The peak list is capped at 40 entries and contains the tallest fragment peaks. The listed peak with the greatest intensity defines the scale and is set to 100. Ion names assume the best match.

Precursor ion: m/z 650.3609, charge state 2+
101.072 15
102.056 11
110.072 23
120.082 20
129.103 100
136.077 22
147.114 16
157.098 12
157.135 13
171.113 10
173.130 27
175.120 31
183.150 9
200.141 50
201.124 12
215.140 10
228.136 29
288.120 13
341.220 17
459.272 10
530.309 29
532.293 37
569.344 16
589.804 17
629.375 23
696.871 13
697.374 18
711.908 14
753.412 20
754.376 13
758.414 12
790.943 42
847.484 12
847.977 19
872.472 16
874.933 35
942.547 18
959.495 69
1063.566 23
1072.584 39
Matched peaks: 102.056 Imm-E, 175.120 y1+, 200.141 a2+, 228.136 b2+, 341.220 b3+, 459.272 y4+, 530.309 y5+, 629.375 y6+, 758.414 y7+, 872.472 y8+, 959.495 y9+, 1072.584 y10+
ID: NLLSNEVAGNIR, confident
Molecular formula: C54H94N18O19
Monoisotopic mass: 1298.6943 Da
Share of listed intensity explained: 36%
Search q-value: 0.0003
Species: Acididesulfobacillus acetoxydans
Measured neutral mass: 1298.707 Da

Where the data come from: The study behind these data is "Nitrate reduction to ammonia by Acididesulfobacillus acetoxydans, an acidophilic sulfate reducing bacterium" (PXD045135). Species of origin: Acididesulfobacillus acetoxydans. Sample conditions: strain: DSM 29876; material: cells; medium: anoxic basal medium with glycerol and yeast extract; time: mid-exponential phase; treatment: nitrate as electron acceptor (20 mM nitrate). Proteolysis: trypsin. Instrument used: Orbitrap Exploris 480. Fragmentation used: HCD.